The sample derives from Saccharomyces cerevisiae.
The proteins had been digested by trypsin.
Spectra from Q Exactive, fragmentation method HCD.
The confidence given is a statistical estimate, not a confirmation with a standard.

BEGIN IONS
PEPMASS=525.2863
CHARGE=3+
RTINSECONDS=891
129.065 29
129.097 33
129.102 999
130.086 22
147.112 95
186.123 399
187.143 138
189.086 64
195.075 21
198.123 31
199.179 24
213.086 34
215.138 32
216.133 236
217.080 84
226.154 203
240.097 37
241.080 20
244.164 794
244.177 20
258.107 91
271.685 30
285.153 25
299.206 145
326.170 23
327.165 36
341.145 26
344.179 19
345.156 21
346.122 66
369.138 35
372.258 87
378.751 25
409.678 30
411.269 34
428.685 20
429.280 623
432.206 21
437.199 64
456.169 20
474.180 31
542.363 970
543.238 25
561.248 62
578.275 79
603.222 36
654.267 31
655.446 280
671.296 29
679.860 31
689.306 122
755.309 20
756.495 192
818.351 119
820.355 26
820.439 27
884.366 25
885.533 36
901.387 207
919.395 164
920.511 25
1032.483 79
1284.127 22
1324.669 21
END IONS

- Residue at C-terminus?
  The residue is lysine (K).

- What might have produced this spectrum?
  SKSEEQETILGKPK
Certainty: 0.99

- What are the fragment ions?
  * 129.102 = y1-H2O
* 130.086 = y1-NH3
* 147.112 = y1
* 186.123 = int GK
* 187.143 = int TI-CO
* 189.086 = int SE-CO
* 198.123 = b2-H2O
* 215.138 = int TI
* 216.133 = b2
* 217.080 = int SE
* 226.154 = y2-H2O
* 240.097 = int EQ-H2O
* 244.164 = y2
* 258.107 = int EQ
* 271.685 = y5^2
* 285.153 = b3-H2O
* 299.206 = int LGK
* 326.170 = int ETI-H2O
* 344.179 = int ETI
* 345.156 = b6^2
* 346.122 = int SEE
* 372.258 = y3
* 378.751 = y7^2
* 409.678 = b7^2
* 411.269 = y4-H2O
* 429.280 = y4
* 432.206 = b4
* 474.180 = int SEEQ
* 542.363 = y5
* 543.238 = b5-H2O
* 561.248 = b5
* 655.446 = y6
* 671.296 = b6-H2O
* 679.860 = y12^2
* 689.306 = b6
* 756.495 = y7
* 818.351 = b7
* 885.533 = y8
* 901.387 = b8-H2O
* 919.395 = b8
* 1032.483 = b9

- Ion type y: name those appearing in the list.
  y1, y2, y3, y4, y5, y6, y7, y8 and y12.